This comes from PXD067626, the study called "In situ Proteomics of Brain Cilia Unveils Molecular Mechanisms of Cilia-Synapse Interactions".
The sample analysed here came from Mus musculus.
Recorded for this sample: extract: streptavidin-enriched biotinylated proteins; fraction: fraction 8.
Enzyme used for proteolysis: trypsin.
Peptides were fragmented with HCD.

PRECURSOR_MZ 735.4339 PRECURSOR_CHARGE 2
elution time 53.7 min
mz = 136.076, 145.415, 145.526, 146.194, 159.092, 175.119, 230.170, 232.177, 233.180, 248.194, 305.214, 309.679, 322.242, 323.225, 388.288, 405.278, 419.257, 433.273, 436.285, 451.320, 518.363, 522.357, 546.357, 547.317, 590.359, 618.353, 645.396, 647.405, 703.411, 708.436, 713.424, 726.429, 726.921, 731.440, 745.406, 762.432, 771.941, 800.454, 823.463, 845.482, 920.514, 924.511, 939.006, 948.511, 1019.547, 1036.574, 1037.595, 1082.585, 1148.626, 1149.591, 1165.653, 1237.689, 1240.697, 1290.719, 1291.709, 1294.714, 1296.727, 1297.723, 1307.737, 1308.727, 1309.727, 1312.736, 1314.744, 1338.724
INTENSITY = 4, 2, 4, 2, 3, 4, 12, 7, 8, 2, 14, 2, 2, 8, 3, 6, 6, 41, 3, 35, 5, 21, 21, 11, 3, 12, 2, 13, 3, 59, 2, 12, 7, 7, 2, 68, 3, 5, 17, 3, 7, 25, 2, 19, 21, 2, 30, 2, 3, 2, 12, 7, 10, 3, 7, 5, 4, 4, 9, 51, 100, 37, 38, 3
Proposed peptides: {"[TMTpro]-QLTDWAK[TMTpro]": 0.99}
Formula: C55[13C]14H110N12[15N]4O18 | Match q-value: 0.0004 | Protein: Protein kinase C and casein kinase substrate in neurons protein 1 (Pacsin1, Q61644) | Residues: 56-62 | Protein's organism: Mus musculus | Measured neutral mass: 1468.853 Da | Specificity: one end was not made by the enzyme | Order not fixed by the main ion series: none
Annotated peaks: 762.432 b4, 708.436 y3, 433.273 b1, 451.320 y1, 1037.595 y6, 924.511 y5, 546.357 b2, 1019.547 b6, 522.357 y2, 948.511 b5, 823.463 y4, 305.214 cleaved tag, 647.405 b3, 726.429 parent-H2O²⁺, 920.514 a5, 726.921 parent-NH3²⁺, 405.278 a1, 518.363 a2, 159.092 W immonium, 745.406 b4-NH3